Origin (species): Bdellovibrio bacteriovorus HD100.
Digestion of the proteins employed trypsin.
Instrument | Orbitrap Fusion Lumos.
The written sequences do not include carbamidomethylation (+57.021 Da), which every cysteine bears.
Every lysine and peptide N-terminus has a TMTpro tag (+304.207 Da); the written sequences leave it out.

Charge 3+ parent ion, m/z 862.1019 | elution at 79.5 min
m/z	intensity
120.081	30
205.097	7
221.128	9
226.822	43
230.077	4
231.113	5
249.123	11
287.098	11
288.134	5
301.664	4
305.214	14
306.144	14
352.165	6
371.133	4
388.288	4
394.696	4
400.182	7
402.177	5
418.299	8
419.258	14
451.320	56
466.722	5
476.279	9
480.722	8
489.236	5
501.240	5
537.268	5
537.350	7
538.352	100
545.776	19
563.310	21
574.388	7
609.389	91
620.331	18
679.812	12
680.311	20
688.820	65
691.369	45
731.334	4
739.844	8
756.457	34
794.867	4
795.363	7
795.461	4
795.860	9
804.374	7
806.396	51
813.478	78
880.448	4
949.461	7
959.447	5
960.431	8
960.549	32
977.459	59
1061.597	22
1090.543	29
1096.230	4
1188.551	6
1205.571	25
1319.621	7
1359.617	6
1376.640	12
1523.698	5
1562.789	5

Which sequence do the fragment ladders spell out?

Precursor (3+) at m/z 862.1019: neutral mass 2583.284 Da.

The y ladder begins at 19.018 (water plus a proton) and is read from the C-terminus:
y1 451.320: +432.302 = K(+304.21)
y2 538.352: +87.032 = S
y3 609.389: +71.037 = A
y4 756.457: +147.068 = F
y5 813.478: +57.021 = G
y6 960.549: +147.071 = F
y7 1061.597: +101.048 = T
From the last y ion to the whole peptide (MH+): 1522.69 = a stretch of undetermined residues

b series, read from the N-terminus, beginning at a proton (1.007):
b1 419.258: +418.251 = N with the terminal +304.21
b2 476.279: +57.021 = G
b3 563.310: +87.031 = S
b4 620.331: +57.021 = G
b5 691.369: +71.038 = A
b6 806.396: +115.027 = D
b8 977.459: +171.063 = a gap that could be G + N
b9 1090.543: +113.084 = L/I
b10 1205.571: +115.028 = D
b11 1319.621: +114.050 = N
b12 1376.640: +57.019 = G
b13 1523.698: +147.058 = F

Sequence with mass gaps: NGSGAD<171.063>LDNGFTFGFASK. Any L could be I.

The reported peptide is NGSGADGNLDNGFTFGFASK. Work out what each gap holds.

171.063 = GN (calculated 171.064)
Whole peptide: calculated 2583.285 Da, measured 2583.284.

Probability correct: 99%
Labelled peaks:
m/z 451.320: y1 +K
m/z 538.352: y2 +S
m/z 609.389: y3 +A
m/z 756.457: y4 +F
m/z 813.478: y5 +G
m/z 960.549: y6 +F
m/z 1061.597: y7 +T
m/z 419.258: b1 +N
m/z 476.279: b2 +G
m/z 563.310: b3 +S
m/z 620.331: b4 +G
m/z 691.369: b5 +A
m/z 806.396: b6 +D
m/z 977.459: b8 +GN
m/z 1090.543: b9 +L
m/z 1205.571: b10 +D
m/z 1319.621: b11 +N
m/z 1376.640: b12 +G
m/z 1523.698: b13 +F
m/z 795.461: y5-H2O
m/z 959.447: b8-H2O
m/z 960.431: b8-NH3
m/z 1188.551: b10-NH3
m/z 1359.617: b12-NH3
m/z 949.461: a8
m/z 205.097: internal GF
m/z 221.128: internal FT-CO
m/z 230.077: internal DN
m/z 231.113: internal FT-H2O
m/z 249.123: internal FT
m/z 287.098: internal DGN
m/z 288.134: internal GFT-H2O
m/z 306.144: internal GFT
m/z 352.165: internal FGF
m/z 400.182: internal DGNL
m/z 120.081: imm(F)
m/z 305.214: cleaved tag